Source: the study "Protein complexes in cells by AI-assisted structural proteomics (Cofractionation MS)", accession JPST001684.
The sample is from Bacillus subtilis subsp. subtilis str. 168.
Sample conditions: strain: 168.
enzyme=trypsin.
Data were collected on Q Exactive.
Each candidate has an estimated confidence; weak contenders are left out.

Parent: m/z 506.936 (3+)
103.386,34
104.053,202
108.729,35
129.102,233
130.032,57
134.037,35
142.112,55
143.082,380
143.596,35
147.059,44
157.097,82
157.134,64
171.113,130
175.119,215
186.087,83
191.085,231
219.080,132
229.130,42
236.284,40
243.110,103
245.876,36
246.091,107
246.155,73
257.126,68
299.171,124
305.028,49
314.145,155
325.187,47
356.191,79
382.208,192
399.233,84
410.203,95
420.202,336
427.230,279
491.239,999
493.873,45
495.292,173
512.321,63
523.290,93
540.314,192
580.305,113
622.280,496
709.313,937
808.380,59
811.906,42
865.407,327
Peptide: LREIDEM[+15.9949]EKLAR
Posterior probability: 0.90
Calculated mass: 1517.7872 Da
Share of listed intensity explained: 14%
Order not fixed by the main ion series: L1-E3, D5-E6, M7-L10
Marked peaks: y1 +R (175.119), y2 +A (246.155), y6^2 (382.208), b3 +LRE (399.233), b4 +I (512.321), y2-NH3 (229.130), b4-NH3 (495.292), immonium M (104.053)